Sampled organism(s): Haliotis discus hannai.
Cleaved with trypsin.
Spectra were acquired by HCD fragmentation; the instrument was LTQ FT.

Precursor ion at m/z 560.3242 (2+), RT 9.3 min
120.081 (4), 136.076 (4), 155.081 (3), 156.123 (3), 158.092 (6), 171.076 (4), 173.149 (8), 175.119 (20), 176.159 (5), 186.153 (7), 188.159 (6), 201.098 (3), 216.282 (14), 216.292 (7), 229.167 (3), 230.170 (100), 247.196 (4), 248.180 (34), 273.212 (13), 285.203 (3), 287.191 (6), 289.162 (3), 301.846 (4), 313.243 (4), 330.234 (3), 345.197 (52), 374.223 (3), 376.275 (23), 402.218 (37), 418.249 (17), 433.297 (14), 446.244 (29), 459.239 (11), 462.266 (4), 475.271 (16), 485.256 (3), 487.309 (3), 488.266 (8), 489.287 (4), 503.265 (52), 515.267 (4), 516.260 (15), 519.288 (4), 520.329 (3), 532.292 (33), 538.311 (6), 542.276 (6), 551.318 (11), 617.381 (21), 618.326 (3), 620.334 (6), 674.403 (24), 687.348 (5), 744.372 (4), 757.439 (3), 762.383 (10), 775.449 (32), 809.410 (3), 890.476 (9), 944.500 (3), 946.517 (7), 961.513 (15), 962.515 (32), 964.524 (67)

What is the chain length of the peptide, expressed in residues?
It contains 7 residues.

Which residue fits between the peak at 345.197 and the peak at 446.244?
The peaks are 101.047 apart, matching threonine (T) with residue mass 101.048.

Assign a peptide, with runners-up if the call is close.
[TMT6plex]-DTGPSGK[TMT6plex] (0.99)

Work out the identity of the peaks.
230.170 -> tag ion, 345.197 -> b1, 376.275 -> y1, 418.249 -> a2, 433.297 -> y2, 446.244 -> b2, 475.271 -> a3, 485.256 -> b3-H2O, 503.265 -> b3, 520.329 -> y3, 551.318 -> precursor-H2O^2, 617.381 -> y4, 674.403 -> y5, 687.348 -> b5, 744.372 -> b6, 757.439 -> y6-H2O, 775.449 -> y6